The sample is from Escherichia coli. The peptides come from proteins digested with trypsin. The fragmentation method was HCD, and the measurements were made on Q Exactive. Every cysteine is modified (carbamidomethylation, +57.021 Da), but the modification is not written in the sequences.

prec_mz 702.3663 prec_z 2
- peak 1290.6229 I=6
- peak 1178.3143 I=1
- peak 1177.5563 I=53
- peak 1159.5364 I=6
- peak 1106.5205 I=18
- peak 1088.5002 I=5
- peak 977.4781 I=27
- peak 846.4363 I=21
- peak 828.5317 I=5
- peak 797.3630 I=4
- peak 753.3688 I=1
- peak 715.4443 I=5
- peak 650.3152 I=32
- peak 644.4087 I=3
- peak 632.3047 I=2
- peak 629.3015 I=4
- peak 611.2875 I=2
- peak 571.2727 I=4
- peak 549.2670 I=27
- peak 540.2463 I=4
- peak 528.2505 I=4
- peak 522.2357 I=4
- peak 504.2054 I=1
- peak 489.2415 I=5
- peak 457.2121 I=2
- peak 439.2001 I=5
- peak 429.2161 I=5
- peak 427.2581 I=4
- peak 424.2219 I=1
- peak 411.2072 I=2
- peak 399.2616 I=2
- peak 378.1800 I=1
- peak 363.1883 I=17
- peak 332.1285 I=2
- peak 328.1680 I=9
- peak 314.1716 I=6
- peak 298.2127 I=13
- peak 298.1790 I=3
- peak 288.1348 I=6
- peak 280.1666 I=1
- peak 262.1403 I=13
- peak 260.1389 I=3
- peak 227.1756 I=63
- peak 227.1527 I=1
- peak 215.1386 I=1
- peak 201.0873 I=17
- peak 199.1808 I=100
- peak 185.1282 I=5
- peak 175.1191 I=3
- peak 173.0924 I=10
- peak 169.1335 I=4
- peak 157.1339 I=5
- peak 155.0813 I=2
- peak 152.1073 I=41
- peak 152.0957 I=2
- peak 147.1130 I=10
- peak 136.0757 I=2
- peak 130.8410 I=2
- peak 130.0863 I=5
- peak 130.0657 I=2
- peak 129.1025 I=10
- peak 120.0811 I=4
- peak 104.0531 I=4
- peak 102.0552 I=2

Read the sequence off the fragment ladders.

With m/z 702.3663 and charge 2+, the precursor has a neutral mass of 1402.718 Da.

Take water plus a proton (19.018) as the start and read the y series from the C-terminus:
y1 147.1130: +128.0952 = K
y2 262.1403: +115.0273 = D
y3 363.1883: +101.0480 = T
y4 549.2670: +186.0787 = W
y5 650.3152: +101.0482 = T
y 846.4363: +196.1211 = a gap that could be P + V
y 977.4781: +131.0418 = M
y 1106.5205: +129.0424 = E
y 1177.5563: +71.0358 = A
From the final y ion to the full peptide (MH+): 226.17 = possibly L/I + L/I

Reading from the N-terminal end, the b series starts at a proton (1.007):
b2 227.1756: +226.1683 = possibly L/I + L/I
b3 298.2127: +71.0371 = A
b4 427.2581: +129.0454 = E

Putting the steps together: (226.1683 Da)AEM(196.1211 Da)TWTDK. This is not a full sequence.

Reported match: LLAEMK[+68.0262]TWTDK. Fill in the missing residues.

226.1683: LL, 226.168 by calculation
196.1211: K[+68.0262], 196.121 by calculation
Whole peptide: calculated 1402.717 Da, measured 1402.718.

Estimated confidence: 99%
Peak assignments: 102.0552: imm. E, 104.0531: imm. M, 129.1025: y_1-H2O, 130.0863: y_1-NH3, 147.1130: y_1, 157.1339: LA-CO internal, 173.0924: AE-CO internal, 185.1282: LA internal, 199.1808: a_2, 201.0873: AE internal, 227.1756: b_2, 260.1389: TW-CO internal, 262.1403: y_2, 280.1666: K[+68.0262]T-H2O internal, 288.1348: TW internal, 298.1790: K[+68.0262]T internal, 298.2127: b_3, 314.1716: LAE internal, 328.1680: MK[+68.0262] internal, 332.1285: AEM internal, 363.1883: y_3, 399.2616: a_4, 411.2072: MK[+68.0262]T-H2O internal, 427.2581: b_4, 429.2161: MK[+68.0262]T internal, 439.2001: EMK[+68.0262]-H2O internal, 457.2121: EMK[+68.0262] internal, 489.2415: y_7++, 504.2054: TWTD internal, 528.2505: AEMK[+68.0262] internal, 549.2670: y_4, 632.3047: y_5-H2O, 650.3152: y_5, 846.4363: y_6, 977.4781: y_7, 1088.5002: y_8-H2O, 1106.5205: y_8, 1159.5364: y_9-H2O, 1177.5563: y_9